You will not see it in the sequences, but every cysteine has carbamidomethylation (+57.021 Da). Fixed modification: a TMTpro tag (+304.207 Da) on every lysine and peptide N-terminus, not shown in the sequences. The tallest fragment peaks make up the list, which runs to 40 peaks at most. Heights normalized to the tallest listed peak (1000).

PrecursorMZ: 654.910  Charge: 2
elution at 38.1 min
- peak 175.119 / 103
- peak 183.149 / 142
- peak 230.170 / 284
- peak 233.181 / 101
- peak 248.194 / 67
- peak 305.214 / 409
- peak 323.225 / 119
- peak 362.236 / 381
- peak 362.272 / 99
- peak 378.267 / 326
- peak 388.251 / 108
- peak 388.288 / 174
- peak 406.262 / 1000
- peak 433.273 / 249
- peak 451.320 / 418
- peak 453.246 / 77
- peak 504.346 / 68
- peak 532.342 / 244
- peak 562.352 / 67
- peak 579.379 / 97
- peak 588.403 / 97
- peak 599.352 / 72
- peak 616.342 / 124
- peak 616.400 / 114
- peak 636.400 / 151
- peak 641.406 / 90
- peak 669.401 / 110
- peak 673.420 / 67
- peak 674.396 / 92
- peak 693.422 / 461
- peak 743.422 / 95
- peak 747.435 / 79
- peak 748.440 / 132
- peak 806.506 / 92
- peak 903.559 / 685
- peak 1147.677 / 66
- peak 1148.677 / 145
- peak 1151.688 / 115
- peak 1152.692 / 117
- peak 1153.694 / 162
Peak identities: 305.214 [cleaved tag] | 378.267 [a1] | 406.262 [b1] | 451.320 [y1] | 453.246 [internal PLGGQ] | 562.352 [y2-NH3] | 579.379 [y2] | 588.403 [a3] | 616.400 [b3] | 636.400 [y3] | 673.420 [b4] | 693.422 [y4] | 806.506 [y5] | 903.559 [y6]
Leading candidate: TPLGGQK (confidence 0.99)
PTMs: only the fixed ones | Bond coverage: 6 of 6 | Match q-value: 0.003 | Observed mass: 1307.805 Da

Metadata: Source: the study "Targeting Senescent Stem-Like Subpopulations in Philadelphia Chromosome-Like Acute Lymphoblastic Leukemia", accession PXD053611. Taxonomy: Mus musculus. The sample: run type: fraction series; material: leukemia cells from xenograft; health: CRLF2-rearranged Ph-like B-cell acute lymphoblastic leukemia; treatment: ruxolitinib in vivo; extract: TiO2 phosphopeptide enrichment; mixed channels: ruxolitinib 0, 3, 7, 28, 56 days in two xenograft models; fraction: 17. The digesting enzyme was trypsin. Fragmentation by HCD; spectra measured on Q Exactive HF.